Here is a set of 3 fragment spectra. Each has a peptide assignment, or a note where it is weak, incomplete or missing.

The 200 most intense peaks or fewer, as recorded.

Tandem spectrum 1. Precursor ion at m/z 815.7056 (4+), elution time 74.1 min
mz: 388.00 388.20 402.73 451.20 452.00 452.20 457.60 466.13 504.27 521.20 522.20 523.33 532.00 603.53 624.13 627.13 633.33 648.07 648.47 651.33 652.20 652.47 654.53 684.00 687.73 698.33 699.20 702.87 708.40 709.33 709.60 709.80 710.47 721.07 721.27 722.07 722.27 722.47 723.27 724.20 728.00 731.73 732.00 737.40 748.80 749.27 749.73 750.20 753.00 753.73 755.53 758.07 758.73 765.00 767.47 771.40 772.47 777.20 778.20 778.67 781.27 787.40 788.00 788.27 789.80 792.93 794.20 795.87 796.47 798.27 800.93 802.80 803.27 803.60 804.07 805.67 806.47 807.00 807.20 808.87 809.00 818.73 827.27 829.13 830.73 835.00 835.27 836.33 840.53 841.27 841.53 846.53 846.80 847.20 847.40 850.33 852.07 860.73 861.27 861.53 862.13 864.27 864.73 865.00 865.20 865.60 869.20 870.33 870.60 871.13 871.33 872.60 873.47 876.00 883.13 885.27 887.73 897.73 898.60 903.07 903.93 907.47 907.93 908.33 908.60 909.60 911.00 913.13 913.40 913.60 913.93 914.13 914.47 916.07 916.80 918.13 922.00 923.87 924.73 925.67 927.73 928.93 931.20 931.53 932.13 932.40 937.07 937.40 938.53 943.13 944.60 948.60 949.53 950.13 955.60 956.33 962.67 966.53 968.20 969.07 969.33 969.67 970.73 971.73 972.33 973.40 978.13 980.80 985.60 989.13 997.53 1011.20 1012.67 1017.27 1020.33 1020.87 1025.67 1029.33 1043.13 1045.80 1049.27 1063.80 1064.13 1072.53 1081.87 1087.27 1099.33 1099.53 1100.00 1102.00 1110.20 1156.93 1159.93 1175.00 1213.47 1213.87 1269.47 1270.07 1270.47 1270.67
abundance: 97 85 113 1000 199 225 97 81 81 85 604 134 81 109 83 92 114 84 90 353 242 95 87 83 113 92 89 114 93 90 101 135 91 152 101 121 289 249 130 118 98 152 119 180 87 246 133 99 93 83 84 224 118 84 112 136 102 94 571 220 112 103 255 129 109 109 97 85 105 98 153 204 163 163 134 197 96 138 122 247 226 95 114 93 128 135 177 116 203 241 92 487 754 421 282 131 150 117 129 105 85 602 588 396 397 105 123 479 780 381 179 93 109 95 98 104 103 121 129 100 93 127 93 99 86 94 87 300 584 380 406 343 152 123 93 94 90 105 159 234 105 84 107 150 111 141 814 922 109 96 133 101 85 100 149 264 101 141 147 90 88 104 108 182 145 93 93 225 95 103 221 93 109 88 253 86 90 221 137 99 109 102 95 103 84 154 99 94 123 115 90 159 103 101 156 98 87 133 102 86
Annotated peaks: 451.20 -> y1+ +K[TMTpro], 522.20 -> y2+ +A, 651.33 -> y3+ +E, 722.27 -> y4+ +A, 835.27 -> y5+ +L, 948.60 -> y6+ +L, 624.13 -> b3+ +[TMTpro]-N[Deamidated]GF, 864.27 -> b10++, 913.40 -> b11++ +P, 523.33 -> y2+ isotope, 836.33 -> y5+ isotope
Top hit: [TMTpro]-N[Deamidated]GFIQSLK[TMTpro]DDPSQSANLLAEAK[TMTpro] (90%)
Order not fixed by the main ion series: N1-F3, I4-D10, S12-N16

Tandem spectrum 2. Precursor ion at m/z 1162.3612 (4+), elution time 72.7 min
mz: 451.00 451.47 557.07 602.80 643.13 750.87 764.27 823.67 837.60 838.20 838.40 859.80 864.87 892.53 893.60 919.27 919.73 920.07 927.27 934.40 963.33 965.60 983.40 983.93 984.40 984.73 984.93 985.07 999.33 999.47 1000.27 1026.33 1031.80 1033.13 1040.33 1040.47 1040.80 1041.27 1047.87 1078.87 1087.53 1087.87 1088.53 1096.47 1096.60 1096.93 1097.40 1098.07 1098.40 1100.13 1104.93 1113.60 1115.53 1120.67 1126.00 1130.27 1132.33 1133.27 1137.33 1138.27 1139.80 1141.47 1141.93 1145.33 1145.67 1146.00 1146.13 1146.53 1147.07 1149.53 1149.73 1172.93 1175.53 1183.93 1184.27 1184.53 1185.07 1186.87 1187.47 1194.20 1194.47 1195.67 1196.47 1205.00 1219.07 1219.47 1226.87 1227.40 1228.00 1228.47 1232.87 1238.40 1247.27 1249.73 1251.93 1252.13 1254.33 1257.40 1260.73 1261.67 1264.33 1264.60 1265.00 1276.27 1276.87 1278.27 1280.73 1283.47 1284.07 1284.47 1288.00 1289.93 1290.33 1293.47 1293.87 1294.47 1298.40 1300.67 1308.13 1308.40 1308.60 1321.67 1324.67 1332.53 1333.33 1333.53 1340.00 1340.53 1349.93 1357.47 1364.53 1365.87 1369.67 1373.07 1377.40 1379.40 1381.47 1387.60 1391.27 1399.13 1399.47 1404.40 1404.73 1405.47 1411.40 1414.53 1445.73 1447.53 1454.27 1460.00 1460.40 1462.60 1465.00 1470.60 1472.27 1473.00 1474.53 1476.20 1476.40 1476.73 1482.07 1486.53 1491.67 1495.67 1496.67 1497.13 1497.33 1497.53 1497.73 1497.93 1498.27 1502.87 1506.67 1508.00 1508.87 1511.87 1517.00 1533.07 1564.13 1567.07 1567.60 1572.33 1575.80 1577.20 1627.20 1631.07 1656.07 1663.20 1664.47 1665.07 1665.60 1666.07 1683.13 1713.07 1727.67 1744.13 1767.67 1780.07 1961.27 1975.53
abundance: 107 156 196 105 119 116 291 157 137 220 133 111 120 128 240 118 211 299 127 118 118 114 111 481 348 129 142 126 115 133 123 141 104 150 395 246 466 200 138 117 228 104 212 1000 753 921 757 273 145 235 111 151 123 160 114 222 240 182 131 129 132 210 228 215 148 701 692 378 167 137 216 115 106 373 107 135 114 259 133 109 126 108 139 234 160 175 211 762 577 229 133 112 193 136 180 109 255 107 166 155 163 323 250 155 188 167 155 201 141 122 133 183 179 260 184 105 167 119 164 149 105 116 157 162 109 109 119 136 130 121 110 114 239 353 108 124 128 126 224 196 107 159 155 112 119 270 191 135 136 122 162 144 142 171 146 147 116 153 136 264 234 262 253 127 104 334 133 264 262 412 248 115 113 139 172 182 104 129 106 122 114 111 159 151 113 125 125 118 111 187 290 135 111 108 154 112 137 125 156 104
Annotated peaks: 892.53 -> y5+, 1495.67 -> y10+, 1404.73 -> y21++, 1113.60 -> b4+, 1369.67 -> b6+ +QQ, 983.93 -> b11++, 1040.80 -> b12++ +I, 1228.00 -> b15++ +LNM[Oxidation], 1276.27 -> b16++ +P, 1575.80 -> b21++, 1146.00 -> b23+++ +QR, 1183.93 -> b24+++ +N[Deamidated], 1096.47 -> y7+ or y16++, 1496.67 -> y10+ isotope
Top hit: [TMTpro]-FNK[TMTpro]DQQSAFYEILNM[Oxidation]PNLNEEQRN[Deamidated]GFIQSLK[TMTpro] with an M+1 precursor (80%); [TMTpro]-FNK[TMTpro]DQQSAFYEILNM[Oxidation]PN[Deamidated]LNEEQRNGFIQSLK[TMTpro] with an M+1 precursor (5%)

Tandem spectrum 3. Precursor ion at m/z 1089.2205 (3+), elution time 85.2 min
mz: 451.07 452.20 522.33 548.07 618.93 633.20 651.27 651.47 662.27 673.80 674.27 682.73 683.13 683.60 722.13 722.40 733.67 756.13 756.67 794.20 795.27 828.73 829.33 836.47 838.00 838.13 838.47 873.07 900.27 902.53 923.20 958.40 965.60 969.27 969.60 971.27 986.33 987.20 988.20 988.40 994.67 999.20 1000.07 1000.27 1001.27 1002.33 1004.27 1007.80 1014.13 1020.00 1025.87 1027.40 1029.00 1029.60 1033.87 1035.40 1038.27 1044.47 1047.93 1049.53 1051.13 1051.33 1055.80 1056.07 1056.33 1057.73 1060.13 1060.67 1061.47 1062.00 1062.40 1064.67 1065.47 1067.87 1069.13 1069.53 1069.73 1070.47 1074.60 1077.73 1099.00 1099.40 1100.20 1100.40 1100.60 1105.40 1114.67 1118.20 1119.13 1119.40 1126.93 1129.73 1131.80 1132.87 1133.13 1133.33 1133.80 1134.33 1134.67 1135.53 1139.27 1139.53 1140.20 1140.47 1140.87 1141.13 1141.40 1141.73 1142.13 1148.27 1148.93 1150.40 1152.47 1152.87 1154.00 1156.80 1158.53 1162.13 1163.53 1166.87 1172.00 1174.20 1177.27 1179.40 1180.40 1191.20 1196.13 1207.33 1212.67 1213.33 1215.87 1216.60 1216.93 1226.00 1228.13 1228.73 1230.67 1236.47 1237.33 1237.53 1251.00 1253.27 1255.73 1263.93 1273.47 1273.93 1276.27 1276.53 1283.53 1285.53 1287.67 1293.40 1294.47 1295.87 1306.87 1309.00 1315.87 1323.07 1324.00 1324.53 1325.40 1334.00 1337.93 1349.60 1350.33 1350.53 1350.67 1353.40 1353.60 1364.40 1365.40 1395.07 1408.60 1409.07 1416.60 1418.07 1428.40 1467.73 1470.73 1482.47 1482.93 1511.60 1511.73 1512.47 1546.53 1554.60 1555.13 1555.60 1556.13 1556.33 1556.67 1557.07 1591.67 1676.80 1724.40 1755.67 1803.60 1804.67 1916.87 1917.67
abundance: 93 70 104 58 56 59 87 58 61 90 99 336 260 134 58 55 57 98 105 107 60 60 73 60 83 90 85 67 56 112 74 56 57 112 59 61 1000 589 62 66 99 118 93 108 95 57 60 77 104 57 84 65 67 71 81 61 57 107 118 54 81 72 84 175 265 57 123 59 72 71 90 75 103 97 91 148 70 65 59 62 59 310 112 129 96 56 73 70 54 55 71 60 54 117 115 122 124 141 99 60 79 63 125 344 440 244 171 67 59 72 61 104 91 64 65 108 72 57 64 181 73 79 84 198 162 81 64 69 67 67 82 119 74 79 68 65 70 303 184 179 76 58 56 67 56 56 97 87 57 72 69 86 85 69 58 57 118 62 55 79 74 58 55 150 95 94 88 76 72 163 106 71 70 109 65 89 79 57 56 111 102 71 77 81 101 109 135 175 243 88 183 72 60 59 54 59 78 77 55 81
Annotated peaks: 986.33 -> y8+, 1099.40 -> y9+ +L, 1236.47 -> y10+ +H, 1349.60 -> y11+ +L, 1591.67 -> y13+ +EI, 1172.00 -> y19++, 794.20 -> b3+ +[TMTpro]-FNK[Succinyl], 1051.33 -> b5+ +EQ, 1179.40 -> b6+ +Q, 1293.40 -> b7+ +N, 682.73 -> b8++ +A, 1511.60 -> b9+ +F, 838.00 -> b10++ +Y, 1916.87 -> b12+ +EI, 1140.87 -> b15++ +LHL, 1418.07 -> b20++, 902.53 -> b11++ or b19+++, 795.27 -> b3+ isotope, 987.20 -> y8+ isotope, 1100.20 -> y9+ isotope, 1180.40 -> b6+ isotope, 1237.33 -> y10+ isotope, 1294.47 -> b7+ isotope
Top hit: [TMTpro]-FNK[Succinyl]EQQNAFYEILHLPNLTEEQR (85%)
Order not fixed by the main ion series: F1-K3, E11-I12, P16-E20, E21-R23

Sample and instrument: The sample material stems from Homo sapiens. The study identifies regulators of human primed-to-naïve pluripotent stem cell reprogramming using a genome-wide CRISPR screen. The mass spectrometry part uses qPLEX-RIME to compare chromatin-bound interactors of the PRC1.3 subunit PCGF3 in primed cells, primed cells after 48 hours in 5i/L/A reprogramming medium, naïve cells and primed cells lacking PCGF3/5, multiplexed with TMT 16-plex. Recorded for this sample: material: pluripotent stem cell chromatin; extract: anti-PCGF3+5 chromatin immunoprecipitation (RIME). For digestion, trypsin was used. Data were collected with CID fragmentation on Orbitrap Fusion Lumos. Fragment tolerance: 0.5 m/z.